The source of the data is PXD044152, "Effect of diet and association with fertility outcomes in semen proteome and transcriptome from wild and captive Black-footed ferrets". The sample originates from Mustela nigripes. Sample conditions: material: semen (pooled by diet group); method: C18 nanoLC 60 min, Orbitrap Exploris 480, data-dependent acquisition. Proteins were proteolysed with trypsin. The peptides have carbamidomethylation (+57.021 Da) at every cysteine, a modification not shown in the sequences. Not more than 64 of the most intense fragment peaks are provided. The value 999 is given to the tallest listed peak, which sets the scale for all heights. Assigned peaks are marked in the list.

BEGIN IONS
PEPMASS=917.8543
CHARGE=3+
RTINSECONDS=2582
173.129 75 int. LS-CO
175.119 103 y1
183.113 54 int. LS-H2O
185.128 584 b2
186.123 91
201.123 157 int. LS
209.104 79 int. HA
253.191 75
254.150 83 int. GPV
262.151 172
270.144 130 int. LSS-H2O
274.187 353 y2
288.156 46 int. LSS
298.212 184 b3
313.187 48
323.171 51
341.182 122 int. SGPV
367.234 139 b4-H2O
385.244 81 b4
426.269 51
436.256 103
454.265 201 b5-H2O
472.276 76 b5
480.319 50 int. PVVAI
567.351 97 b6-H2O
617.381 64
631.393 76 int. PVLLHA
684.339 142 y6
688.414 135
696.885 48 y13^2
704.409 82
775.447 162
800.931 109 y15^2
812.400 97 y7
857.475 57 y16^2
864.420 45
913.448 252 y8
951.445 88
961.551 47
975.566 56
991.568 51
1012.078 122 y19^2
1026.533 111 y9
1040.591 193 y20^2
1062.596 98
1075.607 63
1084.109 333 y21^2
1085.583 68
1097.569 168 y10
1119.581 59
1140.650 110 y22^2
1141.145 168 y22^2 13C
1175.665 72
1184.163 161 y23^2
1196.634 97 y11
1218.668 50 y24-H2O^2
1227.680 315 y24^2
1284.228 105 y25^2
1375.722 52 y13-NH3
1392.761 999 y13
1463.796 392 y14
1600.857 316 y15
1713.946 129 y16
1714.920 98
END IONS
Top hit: ALLSSLSGPVLLHAPVVAITQGTHDVR 99%
PTMs: none
Residues whose order the peaks leave open: A1-L2, P9-L11, P15-V16, G22-D25